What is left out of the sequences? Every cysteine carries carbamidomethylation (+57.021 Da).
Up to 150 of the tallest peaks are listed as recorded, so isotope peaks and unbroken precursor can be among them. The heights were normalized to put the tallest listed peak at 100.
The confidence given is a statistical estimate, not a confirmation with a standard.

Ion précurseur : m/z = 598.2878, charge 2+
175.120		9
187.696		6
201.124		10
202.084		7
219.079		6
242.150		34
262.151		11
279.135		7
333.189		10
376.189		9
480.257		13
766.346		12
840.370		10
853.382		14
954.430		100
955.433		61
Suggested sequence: LQTSGNDFASR (confidence 99%)
Modified residues: none
Mass error: -1.6 ppm
Share of listed intensity explained: 83%
Cleavages seen: 7 of 10
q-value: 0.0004
Neutral mass: 1194.561 Da
Peak assignments:
| m/z | ion |
|---|---|
| 175.120 | y1 |
| 242.150 | b2 |
| 262.151 | y2 |
| 333.189 | y3 |
| 480.257 | y4 |
| 766.346 | y7 |
| 853.382 | y8 |
| 954.430 | y9 |
| 955.433 | y9 isotope |

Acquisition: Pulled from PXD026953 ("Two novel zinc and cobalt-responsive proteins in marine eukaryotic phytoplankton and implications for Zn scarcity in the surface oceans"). The study asks how marine diatoms respond at the proteome level to scarce zinc and cobalt, and identifies two Zn/Co responsive proteins (ZCRP-A and ZCRP-B). In this dataset, Thalassiosira pseudonana cultures grown with added zinc (no cobalt) or with a range of added cobalt (no zinc) were analysed by label-free global proteomics. Recorded for this sample: organism: Thalassiosira pseudonana; strain: CCMP1335; material: whole cells; treatment: cobalt added (no zinc); time: log phase; medium: EDTA-buffered trace metal seawater medium. Digestion was done with trypsin. Tandem mass spectra were obtained on Q Exactive.